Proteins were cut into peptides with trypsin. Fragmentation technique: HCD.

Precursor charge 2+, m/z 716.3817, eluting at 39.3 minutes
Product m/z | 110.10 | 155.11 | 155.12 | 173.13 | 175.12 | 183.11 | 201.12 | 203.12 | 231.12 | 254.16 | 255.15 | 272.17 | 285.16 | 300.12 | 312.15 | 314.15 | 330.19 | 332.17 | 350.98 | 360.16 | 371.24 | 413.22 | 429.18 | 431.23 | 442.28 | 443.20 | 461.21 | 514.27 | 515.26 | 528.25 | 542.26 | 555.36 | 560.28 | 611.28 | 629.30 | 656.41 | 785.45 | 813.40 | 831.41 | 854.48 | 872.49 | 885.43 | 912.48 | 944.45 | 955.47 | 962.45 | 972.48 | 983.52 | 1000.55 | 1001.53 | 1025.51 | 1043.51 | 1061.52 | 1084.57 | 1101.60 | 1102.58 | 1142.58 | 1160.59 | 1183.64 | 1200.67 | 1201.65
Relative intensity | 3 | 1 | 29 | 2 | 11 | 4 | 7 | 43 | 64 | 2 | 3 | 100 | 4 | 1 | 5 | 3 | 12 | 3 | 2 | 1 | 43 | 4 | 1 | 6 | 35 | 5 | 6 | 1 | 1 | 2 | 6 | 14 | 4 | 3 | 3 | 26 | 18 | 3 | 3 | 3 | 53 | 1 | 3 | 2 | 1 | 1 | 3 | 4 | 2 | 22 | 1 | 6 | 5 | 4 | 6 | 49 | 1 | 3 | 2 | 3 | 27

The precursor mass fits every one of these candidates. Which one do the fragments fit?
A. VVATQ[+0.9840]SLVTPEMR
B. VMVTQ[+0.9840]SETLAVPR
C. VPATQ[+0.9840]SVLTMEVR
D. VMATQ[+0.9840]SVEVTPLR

Option B, VMVTQ[+0.9840]SETLAVPR. Matches among the b and y ions: 2 for A, 17 for B, 1 for C and 3 for D.

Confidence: almost certain
Ion assignments: 272.17: y2, 231.12: b2, 872.49: y8, 1102.58: y10, 203.12: a2, 371.24: y3, 442.28: y4, 1201.65: y11, 656.41: y6, 1001.53: y9, 785.45: y7, 555.36: y5, 330.19: b3, 175.12: y1, 201.12: internal-VT, 431.23: b4, 542.26: b5-H2O, 461.21: internal-MVTQ[+0.9840], 1043.51: b10-H2O, 1061.52: b10, 983.52: y9-H2O, 413.22: b4-H2O, 560.28: b5, 183.11: internal-VT-H2O, 1084.57: y10-H2O, 314.15: internal-MVT-H2O, 255.15: y2-NH3, 332.17: internal-MVT, 629.30: b6-H2O, 854.48: y8-H2O, 972.48: b9-H2O, 1160.59: b11, 173.13: internal-VT-CO, 254.16: y2-H2O, 1183.64: y11-H2O, 1142.58: b11-H2O